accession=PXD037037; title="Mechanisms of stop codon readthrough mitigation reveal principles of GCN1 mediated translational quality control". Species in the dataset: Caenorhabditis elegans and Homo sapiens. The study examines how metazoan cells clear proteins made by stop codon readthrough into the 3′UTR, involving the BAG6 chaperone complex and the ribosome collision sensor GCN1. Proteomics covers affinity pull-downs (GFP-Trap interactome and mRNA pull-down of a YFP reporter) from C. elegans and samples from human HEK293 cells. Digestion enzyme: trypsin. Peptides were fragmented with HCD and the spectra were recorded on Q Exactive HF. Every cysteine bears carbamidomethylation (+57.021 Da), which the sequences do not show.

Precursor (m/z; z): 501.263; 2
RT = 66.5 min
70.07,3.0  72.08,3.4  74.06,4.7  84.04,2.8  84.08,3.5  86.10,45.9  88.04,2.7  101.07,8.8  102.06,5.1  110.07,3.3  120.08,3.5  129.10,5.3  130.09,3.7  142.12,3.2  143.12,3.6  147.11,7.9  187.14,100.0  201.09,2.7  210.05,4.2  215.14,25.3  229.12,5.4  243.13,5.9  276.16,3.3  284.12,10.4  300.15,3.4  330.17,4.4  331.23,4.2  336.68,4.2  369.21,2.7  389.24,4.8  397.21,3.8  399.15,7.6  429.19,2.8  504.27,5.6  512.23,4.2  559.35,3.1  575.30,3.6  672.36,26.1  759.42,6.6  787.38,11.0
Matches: {"TIDPADLEK": "99%"}
Modifications: none; Chemical formula: C43H72N10O17; Calculated mass: 1000.5077 Da; Explained intensity: 85%; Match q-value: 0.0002; From protein: p-GlycoProtein related (pgp-6, Q22656); Location: 82-90; Neutral mass: 1000.511 Da
Marked peaks:
immonium P: 70.07
a1: 74.06
immonium E-H2O: 84.04
immonium K-NH3: 84.08
immonium L/I: 86.10
immonium D: 88.04
immonium E: 102.06
y1-H2O: 129.10
y1-NH3: 130.09
y1: 147.11
a2: 187.14
b2: 215.14
int ID: 229.12
int LE: 243.13
y2: 276.16
int DPA: 284.12
int ADL: 300.15
b3: 330.17
y6(2+): 336.68
y3: 389.24
int IDPA: 397.21
int DPAD: 399.15
y4: 504.27
y5: 575.30
y6: 672.36
y7: 787.38